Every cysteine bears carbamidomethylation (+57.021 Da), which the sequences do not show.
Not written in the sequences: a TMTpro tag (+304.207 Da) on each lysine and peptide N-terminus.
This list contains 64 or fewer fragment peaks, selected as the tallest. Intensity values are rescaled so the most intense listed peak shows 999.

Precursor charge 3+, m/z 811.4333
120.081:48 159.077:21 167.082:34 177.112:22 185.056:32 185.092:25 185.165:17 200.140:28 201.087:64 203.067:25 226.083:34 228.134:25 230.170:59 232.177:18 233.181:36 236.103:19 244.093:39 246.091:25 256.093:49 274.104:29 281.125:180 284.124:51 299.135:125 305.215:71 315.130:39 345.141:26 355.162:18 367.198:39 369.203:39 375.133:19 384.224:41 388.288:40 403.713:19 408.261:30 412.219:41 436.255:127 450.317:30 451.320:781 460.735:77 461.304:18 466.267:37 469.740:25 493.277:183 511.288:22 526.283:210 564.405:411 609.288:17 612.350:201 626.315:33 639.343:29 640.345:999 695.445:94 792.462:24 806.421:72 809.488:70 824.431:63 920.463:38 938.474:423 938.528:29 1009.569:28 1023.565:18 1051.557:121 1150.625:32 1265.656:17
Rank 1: MGFPSNIVDSAAENMIK (prob. 0.99)
Mods: only the fixed ones
Theoretical neutral mass: 2431.2736 Da
Intensity explained: 85%
Bonds covered: 14 of 16
Precursor neutral mass: 2431.278 Da
Fragment ions:
451.320,y1
564.405,y2
695.445,y3
809.488,y4
938.528,y5
1009.569,y6
436.255,b1
493.277,b2
640.345,b3
824.431,b5
938.474,b6
1051.557,b7
1150.625,b8
1265.656,b9
792.462,y4-NH3
806.421,b5-H2O
920.463,b6-H2O
408.261,a1
612.350,a3
1023.565,a7
159.077,int SA
167.082,int PS-H2O
185.056,int DS-H2O
185.092,int PS
200.140,int NI-CO
201.087,int AE
203.067,int DS
226.083,int EN-H2O
228.134,int NI
244.093,int EN
246.091,int NM
256.093,int DSA-H2O
274.104,int DSA
281.125,int PSN-H2O
299.135,int PSN
315.130,int AEN
345.141,int DSAA
375.133,int ENM
412.219,int PSNI
511.288,int PSNIV
626.315,int PSNIVD
120.081,imm. F
305.215,intact tag

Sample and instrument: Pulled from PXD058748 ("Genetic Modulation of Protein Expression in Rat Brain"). The sample was sourced from Rattus norvegicus. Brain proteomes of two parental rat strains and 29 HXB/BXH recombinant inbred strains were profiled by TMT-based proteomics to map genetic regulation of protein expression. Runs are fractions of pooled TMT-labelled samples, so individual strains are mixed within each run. Experimental condition: material: whole brain. Peptides were generated by digestion with trypsin. Mass spectrometer: Orbitrap Fusion. Fragmentation method: HCD.